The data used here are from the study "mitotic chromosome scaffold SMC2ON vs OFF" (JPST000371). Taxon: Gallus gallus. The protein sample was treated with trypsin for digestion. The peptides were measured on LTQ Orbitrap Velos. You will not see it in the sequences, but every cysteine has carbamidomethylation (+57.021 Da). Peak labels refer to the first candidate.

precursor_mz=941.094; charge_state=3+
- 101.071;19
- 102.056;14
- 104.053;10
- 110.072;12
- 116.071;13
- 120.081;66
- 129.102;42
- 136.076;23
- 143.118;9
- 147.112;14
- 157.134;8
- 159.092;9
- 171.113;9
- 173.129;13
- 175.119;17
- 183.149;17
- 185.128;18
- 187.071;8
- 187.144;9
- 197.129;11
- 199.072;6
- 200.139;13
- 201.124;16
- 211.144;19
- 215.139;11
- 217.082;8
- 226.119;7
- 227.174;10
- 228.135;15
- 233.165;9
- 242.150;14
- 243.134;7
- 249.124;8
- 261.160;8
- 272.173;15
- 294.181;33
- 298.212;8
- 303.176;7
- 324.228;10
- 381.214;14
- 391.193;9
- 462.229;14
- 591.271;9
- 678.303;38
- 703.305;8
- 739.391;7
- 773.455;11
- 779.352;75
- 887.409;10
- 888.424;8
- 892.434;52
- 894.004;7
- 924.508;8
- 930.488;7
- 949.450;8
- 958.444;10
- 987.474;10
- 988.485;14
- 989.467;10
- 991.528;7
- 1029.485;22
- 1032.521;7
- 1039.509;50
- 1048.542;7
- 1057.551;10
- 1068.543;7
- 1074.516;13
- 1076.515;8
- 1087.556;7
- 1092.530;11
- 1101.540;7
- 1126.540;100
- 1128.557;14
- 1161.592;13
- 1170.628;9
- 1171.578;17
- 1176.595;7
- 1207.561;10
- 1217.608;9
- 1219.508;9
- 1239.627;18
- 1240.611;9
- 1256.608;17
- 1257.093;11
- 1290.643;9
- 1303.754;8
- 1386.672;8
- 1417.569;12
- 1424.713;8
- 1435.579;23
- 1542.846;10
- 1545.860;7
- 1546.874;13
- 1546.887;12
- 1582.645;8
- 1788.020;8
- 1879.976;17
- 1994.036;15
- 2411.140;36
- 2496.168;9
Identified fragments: 175.119 y1, 391.193 y3, 462.229 y4, 591.271 y5, 678.303 y6, 779.352 y7, 892.434 y8, 1039.509 y9, 1126.540 y10, 1239.627 y11, 1386.672 y12, 187.071 b2, 703.305 b6, 1219.508 b10, 1435.579 b12, 1582.645 b13, 1417.569 b12-H2O, 101.071 imm. Q, 102.056 imm. E, 120.081 imm. F
Sequence: DAKECVQECVSEFISFITSEASER
How sure: confident, 99%
Formula: C118H185N31O45S2
Bond coverage: 14 of 23
Taxon: Gallus gallus
Order not shown by the fragments: D1-A2, K3-V6, Q7-V10, S11-E12, S22-E23